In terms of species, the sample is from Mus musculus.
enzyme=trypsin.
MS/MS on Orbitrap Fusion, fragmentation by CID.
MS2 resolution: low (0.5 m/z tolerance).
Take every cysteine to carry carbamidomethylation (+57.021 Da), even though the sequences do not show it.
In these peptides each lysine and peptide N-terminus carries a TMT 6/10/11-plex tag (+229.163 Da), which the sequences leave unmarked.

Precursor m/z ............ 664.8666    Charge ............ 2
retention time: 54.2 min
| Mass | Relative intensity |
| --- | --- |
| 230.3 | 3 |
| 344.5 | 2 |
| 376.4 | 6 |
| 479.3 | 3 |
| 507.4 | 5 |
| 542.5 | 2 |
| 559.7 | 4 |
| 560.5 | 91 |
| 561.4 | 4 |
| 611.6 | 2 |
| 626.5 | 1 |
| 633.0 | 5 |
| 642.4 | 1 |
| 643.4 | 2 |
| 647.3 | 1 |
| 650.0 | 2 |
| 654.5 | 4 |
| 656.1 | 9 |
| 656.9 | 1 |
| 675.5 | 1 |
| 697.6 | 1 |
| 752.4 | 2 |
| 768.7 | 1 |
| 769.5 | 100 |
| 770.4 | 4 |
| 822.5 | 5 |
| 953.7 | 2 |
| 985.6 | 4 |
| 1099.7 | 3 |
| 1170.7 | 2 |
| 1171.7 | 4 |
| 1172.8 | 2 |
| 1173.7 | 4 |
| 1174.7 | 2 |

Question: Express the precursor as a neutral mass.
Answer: Taking the proton mass 1.00728 off the m/z and then multiplying by 2 gives 1327.719 Da.

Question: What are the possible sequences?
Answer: NYFDPSK
Estimated probability: 0.99

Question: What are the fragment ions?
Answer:
mz,ion
344.5,b1
376.4,y1
479.3,a2
507.4,b2
560.5,y3
561.4,y3 13C
654.5,b3
656.1,prec-H2O++
752.4,b4-NH3
769.5,b4
770.4,b4 13C
822.5,y5
985.6,y6